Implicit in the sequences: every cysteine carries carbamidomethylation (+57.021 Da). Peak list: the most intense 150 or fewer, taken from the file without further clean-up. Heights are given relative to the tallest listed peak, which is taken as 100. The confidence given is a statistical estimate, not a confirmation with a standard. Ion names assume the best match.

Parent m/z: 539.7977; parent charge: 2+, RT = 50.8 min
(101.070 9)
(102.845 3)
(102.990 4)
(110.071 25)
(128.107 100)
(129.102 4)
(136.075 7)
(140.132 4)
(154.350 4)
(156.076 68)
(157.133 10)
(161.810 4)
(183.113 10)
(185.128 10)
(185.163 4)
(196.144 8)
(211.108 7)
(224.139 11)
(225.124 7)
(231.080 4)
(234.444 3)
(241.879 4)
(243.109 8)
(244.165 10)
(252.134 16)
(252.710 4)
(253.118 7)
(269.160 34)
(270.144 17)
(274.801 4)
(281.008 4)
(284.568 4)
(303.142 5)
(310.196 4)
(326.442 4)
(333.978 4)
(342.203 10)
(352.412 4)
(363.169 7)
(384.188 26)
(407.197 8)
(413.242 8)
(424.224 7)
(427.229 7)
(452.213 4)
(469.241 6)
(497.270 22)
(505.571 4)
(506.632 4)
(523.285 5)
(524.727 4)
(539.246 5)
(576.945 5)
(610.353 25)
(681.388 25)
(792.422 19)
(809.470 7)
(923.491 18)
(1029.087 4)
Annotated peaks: [(156.076, "y1"), (269.160, "y2"), (384.188, "y3"), (497.270, "y4"), (610.353, "y5"), (681.388, "y6"), (923.491, "y8"), (270.144, "b2"), (469.241, "b4"), (252.134, "b2-H2O"), (253.118, "b2-NH3"), (452.213, "b4-NH3"), (792.422, "b7-H2O"), (128.107, "a1"), (157.133, "AL-CO internal"), (185.128, "AL internal"), (243.109, "NQ internal"), (342.203, "LLD internal"), (427.229, "NQAL internal"), (101.070, "immonium Q"), (110.071, "immonium H")]
Best candidate: [+42.0106]-LNQALLDLH - 99%
PTMs: acetylation on the N-terminus
Formula: C48H79N13O15
Monoisotopic mass: 1077.5819 Da
Explained intensity: 70%
Backbone bonds with an ion: 8 of 8
Species: Homo sapiens
Residues the ladder does not order: none

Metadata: The sample was taken from Homo sapiens. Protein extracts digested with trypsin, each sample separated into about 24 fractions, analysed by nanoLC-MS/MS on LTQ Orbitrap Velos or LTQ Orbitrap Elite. Dissociation method: HCD.